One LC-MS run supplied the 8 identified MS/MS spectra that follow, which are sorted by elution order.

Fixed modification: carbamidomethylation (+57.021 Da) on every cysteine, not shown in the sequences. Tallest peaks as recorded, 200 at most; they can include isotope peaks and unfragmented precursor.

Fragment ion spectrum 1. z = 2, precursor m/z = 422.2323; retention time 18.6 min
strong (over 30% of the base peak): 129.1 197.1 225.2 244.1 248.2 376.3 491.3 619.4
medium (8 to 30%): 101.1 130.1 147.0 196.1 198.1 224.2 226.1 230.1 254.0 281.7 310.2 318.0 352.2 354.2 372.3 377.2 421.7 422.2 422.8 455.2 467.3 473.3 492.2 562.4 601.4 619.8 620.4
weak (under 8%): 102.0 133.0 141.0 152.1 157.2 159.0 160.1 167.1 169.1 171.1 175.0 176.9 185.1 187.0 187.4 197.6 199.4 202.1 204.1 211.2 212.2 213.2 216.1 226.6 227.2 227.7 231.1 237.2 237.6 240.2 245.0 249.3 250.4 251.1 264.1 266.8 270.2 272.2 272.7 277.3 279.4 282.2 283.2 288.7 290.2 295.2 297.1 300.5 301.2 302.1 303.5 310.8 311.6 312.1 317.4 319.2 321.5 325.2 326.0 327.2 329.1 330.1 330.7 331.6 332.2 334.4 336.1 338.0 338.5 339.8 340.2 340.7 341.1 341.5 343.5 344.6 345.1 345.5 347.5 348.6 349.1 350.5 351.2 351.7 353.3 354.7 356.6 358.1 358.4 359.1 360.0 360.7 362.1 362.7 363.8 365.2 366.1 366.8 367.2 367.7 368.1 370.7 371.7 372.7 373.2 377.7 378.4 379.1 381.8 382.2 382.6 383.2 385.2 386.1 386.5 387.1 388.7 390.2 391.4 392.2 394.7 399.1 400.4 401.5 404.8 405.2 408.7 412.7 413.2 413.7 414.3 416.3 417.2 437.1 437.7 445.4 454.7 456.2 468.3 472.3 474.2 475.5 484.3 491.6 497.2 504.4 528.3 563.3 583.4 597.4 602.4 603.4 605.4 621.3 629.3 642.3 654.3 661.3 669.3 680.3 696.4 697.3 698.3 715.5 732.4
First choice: [-17.0265]-QLGADKTK
ID confidence: 99%
PTMs: cyclisation to pyroglutamate on the N-terminus
Monoisotopic mass: 842.4498 Da
Matched intensity: 35%
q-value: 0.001
From protein: Ocp3 (OCP3, B0F9V8)
Neutral mass: 842.450 Da
Peaks accounted for: 129.1 = y1-H2O | 147.0 = y1 | 197.1 = a2 | 225.2 = b2 | 230.1 = y2-H2O | 248.2 = y2 | 264.1 = b3-H2O | 281.7 = y5++ | 310.2 = y6++ | 376.3 = y3 | 377.2 = y3 isotope | 473.3 = y4-H2O | 491.3 = y4 | 562.4 = y5 | 563.3 = y5 isotope | 619.4 = y6

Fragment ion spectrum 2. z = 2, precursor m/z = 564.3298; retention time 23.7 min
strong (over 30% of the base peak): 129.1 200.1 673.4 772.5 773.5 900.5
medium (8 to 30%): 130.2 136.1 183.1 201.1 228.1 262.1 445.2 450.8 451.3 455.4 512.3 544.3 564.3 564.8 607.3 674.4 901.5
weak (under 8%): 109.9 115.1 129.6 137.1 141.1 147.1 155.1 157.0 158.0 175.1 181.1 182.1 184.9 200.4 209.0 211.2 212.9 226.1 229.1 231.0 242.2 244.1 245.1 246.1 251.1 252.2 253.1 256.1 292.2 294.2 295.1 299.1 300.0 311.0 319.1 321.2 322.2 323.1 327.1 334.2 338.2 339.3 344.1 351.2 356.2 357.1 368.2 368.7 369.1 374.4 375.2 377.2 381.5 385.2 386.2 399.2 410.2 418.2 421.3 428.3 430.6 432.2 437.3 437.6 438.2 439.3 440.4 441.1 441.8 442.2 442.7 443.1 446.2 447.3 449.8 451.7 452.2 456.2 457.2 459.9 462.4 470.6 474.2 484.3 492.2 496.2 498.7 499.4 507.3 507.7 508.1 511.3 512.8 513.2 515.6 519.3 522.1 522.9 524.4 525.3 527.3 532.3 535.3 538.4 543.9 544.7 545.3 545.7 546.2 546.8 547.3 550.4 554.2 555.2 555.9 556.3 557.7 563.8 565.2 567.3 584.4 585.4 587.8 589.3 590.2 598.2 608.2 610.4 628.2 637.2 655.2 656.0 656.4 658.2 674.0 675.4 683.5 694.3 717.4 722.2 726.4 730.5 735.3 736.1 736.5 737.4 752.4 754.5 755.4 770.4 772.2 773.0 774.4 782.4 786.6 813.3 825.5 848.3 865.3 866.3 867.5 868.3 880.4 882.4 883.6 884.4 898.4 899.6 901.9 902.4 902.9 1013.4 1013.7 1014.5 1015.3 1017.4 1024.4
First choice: NIKVEVAQAR
ID confidence: 99%
PTMs: none
Monoisotopic mass: 1126.6459 Da
Matched intensity: 43%
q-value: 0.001
From protein: RRM domain-containing protein (CHLRE_06g275100v5, A0A2K3DNK6)
Neutral mass: 1126.645 Da
Peaks accounted for: 175.1 = y1 | 200.1 = a2 | 228.1 = b2 | 246.1 = y2 | 339.3 = b3-NH3 | 428.3 = y4-NH3 | 437.3 = b4-H2O | 438.2 = b4-NH3 | 445.2 = y4 | 446.2 = y4 isotope | 450.8 = y8++ | 455.4 = b4 | 544.3 = y5 | 584.4 = b5 | 585.4 = b5 isotope | 673.4 = y6 | 755.4 = y7-NH3 | 772.5 = y7 | 900.5 = y8 | 901.5 = y8 isotope | 1013.7 = y9

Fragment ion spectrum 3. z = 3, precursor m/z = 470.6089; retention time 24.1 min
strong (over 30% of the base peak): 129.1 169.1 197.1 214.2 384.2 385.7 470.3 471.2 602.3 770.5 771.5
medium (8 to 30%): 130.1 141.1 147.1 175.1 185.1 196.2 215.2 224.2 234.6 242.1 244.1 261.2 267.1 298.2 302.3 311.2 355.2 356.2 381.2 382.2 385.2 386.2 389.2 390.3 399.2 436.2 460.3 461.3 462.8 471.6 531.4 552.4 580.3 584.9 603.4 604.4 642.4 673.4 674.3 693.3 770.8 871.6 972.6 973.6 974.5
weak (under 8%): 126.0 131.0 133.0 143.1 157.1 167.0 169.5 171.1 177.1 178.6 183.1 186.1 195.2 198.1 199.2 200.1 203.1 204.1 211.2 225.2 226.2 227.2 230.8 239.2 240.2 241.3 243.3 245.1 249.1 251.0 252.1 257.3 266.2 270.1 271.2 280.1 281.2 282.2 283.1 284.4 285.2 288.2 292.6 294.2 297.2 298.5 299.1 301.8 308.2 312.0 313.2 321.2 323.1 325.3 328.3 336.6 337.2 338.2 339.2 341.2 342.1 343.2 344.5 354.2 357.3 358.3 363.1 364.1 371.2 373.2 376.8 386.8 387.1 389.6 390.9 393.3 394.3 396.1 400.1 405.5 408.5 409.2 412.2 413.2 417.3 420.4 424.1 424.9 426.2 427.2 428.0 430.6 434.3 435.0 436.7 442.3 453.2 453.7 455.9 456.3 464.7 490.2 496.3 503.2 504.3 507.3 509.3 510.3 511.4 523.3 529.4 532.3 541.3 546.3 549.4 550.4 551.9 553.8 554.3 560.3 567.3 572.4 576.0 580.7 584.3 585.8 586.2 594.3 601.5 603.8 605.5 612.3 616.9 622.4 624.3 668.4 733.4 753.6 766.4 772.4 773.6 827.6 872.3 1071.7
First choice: QIPVTTPAAAAKGGK
ID confidence: 99%
PTMs: none
Monoisotopic mass: 1408.8038 Da
Matched intensity: 31%
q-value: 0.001
From protein: Nucleoplasmin-like domain-containing protein (CHLRE_12g551050v5, A0A2K3D658)
Neutral mass: 1408.805 Da
Peaks accounted for: 129.1 = y1-H2O | 147.1 = y1 | 214.2 = a2 | 224.2 = b2-H2O | 242.1 = b2 | 244.1 = y3-NH3 | 261.2 = y3 | 311.2 = a3 | 385.7 = y9++ | 389.2 = y4 | 436.2 = y10++ | 460.3 = y5 | 461.3 = y5 isotope | 531.4 = y6 | 532.3 = y6 isotope | 584.9 = y13++ | 602.3 = y7 | 603.4 = y7 isotope | 673.4 = y8 | 674.3 = y8 isotope | 770.5 = y9 | 871.6 = y10 | 972.6 = y11 | 973.6 = y11 isotope | 1071.7 = y12

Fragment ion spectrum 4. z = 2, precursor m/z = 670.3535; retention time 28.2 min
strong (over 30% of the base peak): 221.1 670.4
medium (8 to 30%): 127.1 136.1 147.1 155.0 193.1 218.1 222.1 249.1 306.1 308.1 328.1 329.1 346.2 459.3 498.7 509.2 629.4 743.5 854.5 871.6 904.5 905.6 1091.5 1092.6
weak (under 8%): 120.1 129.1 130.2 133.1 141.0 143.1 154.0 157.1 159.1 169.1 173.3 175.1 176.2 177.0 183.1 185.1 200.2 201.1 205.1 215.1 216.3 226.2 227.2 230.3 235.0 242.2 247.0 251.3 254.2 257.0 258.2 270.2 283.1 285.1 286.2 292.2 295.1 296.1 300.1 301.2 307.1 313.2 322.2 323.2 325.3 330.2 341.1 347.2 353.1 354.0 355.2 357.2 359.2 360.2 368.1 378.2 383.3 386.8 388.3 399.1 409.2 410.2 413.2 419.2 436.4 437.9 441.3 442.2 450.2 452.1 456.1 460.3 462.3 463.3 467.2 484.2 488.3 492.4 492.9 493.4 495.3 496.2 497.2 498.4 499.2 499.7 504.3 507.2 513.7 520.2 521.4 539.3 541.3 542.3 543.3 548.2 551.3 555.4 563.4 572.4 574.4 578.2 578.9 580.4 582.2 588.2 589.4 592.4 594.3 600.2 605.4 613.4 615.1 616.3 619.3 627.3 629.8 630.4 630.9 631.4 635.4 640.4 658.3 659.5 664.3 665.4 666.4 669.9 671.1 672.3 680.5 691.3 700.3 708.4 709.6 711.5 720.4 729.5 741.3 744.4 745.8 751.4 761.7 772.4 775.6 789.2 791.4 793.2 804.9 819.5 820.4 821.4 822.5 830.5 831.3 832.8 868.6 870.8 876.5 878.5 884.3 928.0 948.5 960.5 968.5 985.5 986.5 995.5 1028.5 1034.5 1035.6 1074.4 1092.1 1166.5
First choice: TFGYQNGIIQAK
ID confidence: 99%
PTMs: none
Monoisotopic mass: 1338.6932 Da
Matched intensity: 27%
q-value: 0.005
From protein: DNA-directed RNA polymerase subunit beta'' (rpoC2, Q7PCJ6)
Neutral mass: 1338.692 Da
Peaks accounted for: 120.1 = imm F | 136.1 = imm Y | 147.1 = y1 | 218.1 = y2 | 221.1 = a2 | 249.1 = b2 | 306.1 = b3 | 328.1 = y3-H2O | 346.2 = y3 | 459.3 = y4 | 460.3 = y4 isotope | 572.4 = y5 | 629.4 = y6 | 743.5 = y7 | 744.4 = y7 isotope | 854.5 = y8-NH3 | 871.6 = y8 | 1034.5 = y9 | 1035.6 = y9 isotope | 1091.5 = y10

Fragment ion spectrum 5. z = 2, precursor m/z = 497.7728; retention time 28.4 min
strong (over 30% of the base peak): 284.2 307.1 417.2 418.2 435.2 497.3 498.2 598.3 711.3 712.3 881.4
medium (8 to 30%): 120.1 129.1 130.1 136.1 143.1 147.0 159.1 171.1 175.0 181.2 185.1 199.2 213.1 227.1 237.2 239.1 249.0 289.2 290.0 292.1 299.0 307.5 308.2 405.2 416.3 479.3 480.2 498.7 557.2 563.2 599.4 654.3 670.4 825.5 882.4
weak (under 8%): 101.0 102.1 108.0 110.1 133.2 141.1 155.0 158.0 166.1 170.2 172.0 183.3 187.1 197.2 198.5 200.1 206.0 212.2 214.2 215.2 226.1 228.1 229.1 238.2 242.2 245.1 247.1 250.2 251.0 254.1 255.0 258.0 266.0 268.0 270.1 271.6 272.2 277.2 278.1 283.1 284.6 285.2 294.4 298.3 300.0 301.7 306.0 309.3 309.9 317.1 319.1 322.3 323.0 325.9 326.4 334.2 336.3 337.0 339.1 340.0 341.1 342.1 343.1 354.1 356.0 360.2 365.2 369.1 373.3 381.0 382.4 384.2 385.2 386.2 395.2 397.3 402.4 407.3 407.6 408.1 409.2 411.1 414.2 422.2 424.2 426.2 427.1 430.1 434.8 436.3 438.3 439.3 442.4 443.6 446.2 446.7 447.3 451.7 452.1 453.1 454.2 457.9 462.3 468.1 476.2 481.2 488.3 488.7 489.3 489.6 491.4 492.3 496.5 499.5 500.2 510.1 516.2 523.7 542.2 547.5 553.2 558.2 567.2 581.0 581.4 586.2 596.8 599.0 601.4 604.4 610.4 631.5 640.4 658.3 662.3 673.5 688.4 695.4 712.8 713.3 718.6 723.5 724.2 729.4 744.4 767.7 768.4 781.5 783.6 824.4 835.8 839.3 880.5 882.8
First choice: LGLLYQCK
ID confidence: 99%
PTMs: only the fixed ones
Monoisotopic mass: 993.5317 Da
Matched intensity: 29%
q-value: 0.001
From protein: Uncharacterized protein (CHLRE_06g270750v5, A0A2K3DND3)
Neutral mass: 993.531 Da
Peaks accounted for: 129.1 = y1-H2O | 136.1 = imm Y | 143.1 = a2 | 147.0 = y1 | 171.1 = b2 | 284.2 = b3 | 289.2 = y2-H2O | 307.1 = y2 | 397.3 = b4 | 417.2 = y3-H2O | 418.2 = y3-NH3 | 435.2 = y3 | 436.3 = y3 isotope | 598.3 = y4 | 670.4 = b6-H2O | 688.4 = b6 | 711.3 = y5 | 824.4 = y6 | 881.4 = y7 | 882.4 = y7 isotope

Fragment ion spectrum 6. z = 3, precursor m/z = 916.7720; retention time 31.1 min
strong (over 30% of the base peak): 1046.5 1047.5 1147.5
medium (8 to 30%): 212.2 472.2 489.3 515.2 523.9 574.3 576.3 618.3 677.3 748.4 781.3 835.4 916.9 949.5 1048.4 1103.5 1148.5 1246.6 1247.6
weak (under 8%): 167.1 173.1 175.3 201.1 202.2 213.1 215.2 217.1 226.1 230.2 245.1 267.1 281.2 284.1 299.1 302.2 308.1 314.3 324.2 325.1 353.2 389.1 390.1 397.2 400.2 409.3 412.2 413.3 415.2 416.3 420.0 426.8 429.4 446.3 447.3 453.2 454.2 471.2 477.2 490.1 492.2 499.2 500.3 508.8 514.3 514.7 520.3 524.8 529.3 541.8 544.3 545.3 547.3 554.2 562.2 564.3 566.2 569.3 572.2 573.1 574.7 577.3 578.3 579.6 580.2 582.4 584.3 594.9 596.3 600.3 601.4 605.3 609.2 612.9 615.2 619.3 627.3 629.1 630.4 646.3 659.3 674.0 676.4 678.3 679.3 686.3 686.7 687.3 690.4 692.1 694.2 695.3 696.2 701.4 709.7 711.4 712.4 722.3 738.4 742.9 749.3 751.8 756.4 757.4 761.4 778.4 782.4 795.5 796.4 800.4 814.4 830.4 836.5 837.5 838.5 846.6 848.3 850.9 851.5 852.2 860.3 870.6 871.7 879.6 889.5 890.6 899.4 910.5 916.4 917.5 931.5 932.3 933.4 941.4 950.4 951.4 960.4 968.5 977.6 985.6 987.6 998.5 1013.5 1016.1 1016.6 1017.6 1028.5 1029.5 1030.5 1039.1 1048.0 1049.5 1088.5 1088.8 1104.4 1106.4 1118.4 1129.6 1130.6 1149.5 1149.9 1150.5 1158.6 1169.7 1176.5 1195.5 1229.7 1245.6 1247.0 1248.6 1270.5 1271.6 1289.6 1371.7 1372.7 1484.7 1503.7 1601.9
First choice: TKDTTAYCFSITLVTPNSATSPCGR
ID confidence: 99%
PTMs: only the fixed ones
Monoisotopic mass: 2747.2895 Da
Matched intensity: 39%
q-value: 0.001
Neutral mass: 2747.294 Da
Peaks accounted for: 212.2 = b2-H2O | 230.2 = b2 | 446.3 = b4 | 472.2 = y4-NH3 | 489.3 = y4 | 490.1 = y4 isotope | 523.9 = y10++ | 547.3 = b5 | 574.3 = y11++ | 576.3 = y5 | 618.3 = b6 | 619.3 = b6 isotope | 677.3 = y6 | 678.3 = y6 isotope | 748.4 = y7 | 749.3 = y7 isotope | 781.3 = b7 | 782.4 = b7 isotope | 835.4 = y8 | 836.5 = y8 isotope | 941.4 = b8 | 949.5 = y9 | 950.4 = y9 isotope | 1046.5 = y10 | 1047.5 = y10 isotope | 1088.5 = b9 | 1147.5 = y11 | 1148.5 = y11 isotope | 1246.6 = y12

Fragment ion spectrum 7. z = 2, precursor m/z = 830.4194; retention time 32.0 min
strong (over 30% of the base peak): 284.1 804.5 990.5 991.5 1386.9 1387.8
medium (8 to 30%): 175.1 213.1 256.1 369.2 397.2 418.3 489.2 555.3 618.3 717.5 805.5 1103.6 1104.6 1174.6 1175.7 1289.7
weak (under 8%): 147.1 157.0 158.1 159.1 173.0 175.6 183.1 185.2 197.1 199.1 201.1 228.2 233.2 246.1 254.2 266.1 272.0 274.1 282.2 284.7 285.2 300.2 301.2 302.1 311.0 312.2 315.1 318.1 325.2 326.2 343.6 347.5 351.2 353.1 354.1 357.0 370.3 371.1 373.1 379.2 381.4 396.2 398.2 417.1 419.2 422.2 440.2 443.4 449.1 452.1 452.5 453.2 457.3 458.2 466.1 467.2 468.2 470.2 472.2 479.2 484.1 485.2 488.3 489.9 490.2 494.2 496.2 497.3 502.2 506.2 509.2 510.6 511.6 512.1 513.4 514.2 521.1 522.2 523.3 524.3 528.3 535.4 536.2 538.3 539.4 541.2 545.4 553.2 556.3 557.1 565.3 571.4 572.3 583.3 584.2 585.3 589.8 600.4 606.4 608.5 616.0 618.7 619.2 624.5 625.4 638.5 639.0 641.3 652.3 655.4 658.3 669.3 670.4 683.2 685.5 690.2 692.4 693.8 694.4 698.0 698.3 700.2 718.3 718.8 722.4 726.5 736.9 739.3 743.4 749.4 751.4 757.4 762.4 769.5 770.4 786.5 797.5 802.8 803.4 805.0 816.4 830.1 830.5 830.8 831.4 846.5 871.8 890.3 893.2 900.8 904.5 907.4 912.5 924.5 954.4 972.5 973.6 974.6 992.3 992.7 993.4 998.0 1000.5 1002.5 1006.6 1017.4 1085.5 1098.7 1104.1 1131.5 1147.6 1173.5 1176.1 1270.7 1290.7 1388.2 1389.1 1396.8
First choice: SSVPDALWSVEATAAR
ID confidence: 99%
PTMs: none
Monoisotopic mass: 1658.8264 Da
Matched intensity: 48%
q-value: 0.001
From protein: SAP domain-containing protein (CHLRE_15g635650v5, A0A0M5MUP5)
Neutral mass: 1658.824 Da
Peaks accounted for: 147.1 = a2 | 159.1 = imm W | 175.1 = b2 or y1 | 256.1 = b3-H2O | 274.1 = b3 | 300.2 = y3-NH3 | 371.1 = b4 | 418.3 = y4 | 419.2 = y4 isotope | 458.2 = a5 | 468.2 = b5-H2O | 489.2 = y5 | 539.4 = b6-H2O | 600.4 = y6-H2O | 618.3 = y6 | 652.3 = b7-H2O | 670.4 = b7 | 717.5 = y7 | 718.3 = y7 isotope | 786.5 = y8-H2O | 804.5 = y8 | 990.5 = y9 | 991.5 = y9 isotope | 1103.6 = y10 | 1174.6 = y11 | 1175.7 = y11 isotope | 1289.7 = y12 | 1290.7 = y12 isotope | 1386.9 = y13 | 1387.8 = y13 isotope

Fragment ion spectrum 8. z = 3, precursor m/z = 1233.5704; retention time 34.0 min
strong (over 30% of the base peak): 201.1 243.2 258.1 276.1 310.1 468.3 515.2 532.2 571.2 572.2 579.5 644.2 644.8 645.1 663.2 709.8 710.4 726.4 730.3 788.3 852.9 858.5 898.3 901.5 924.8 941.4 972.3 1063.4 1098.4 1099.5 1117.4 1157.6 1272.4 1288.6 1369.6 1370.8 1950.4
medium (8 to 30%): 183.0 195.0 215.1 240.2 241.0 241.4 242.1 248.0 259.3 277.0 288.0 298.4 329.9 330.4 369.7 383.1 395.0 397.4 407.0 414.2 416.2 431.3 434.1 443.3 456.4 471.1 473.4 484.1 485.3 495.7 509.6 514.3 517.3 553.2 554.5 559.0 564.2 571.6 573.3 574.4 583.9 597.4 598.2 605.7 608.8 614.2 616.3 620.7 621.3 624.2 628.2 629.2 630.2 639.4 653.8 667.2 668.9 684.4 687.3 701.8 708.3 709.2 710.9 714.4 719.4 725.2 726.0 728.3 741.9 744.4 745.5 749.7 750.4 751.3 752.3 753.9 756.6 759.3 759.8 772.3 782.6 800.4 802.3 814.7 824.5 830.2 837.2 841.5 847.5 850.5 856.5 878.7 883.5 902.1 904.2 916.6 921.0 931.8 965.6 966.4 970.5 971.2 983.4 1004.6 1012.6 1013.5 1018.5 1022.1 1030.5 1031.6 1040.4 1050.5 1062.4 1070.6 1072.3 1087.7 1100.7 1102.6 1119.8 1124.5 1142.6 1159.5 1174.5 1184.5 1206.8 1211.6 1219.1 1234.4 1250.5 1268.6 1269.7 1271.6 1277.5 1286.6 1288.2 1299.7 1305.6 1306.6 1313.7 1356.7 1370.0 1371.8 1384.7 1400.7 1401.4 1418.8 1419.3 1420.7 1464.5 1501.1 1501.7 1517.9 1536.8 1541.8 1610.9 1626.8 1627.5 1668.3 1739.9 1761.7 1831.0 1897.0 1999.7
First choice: EAEAMKQIEEQMVLEAELQETGLDQEEEGTYK
ID confidence: 98%
PTMs: none
Monoisotopic mass: 3697.6863 Da
Matched intensity: 20%
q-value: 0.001
Neutral mass: 3697.689 Da
Peaks accounted for: 201.1 = b2 | 310.1 = y2 | 468.3 = y4 | 532.2 = b5 | 644.2 = b11++ | 708.3 = y6-H2O | 709.8 = b12++ | 726.4 = y6 | 788.3 = b7 | 883.5 = b8-H2O | 901.5 = b8 | 970.5 = y17++ | 983.4 = y8 | 1013.5 = b9-NH3 | 1030.5 = b9 | 1098.4 = y9 | 1099.5 = y9 isotope | 1159.5 = b10 | 1206.8 = y21++ | 1211.6 = y10 | 1268.6 = y11 | 1269.7 = y11 isotope | 1369.6 = y12 | 1626.8 = y14 | 1739.9 = y15 | 1831.0 = b16

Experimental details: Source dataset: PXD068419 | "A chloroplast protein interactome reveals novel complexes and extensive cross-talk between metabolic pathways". The origin of the sample is Chlamydomonas reinhardtii. Sample details: material: cells; genotype: expressing Venus-3xFLAG-tagged chloroplast protein; treatment: anti-FLAG affinity purification; medium: TP medium, air bubbling, 150 umol photons m-2 s-1 light; extract: FLAG pull-down eluate, in-gel tryptic digest. Enzyme: trypsin. Data acquired on Orbitrap Fusion Lumos. Fragment tolerance: 0.5 m/z.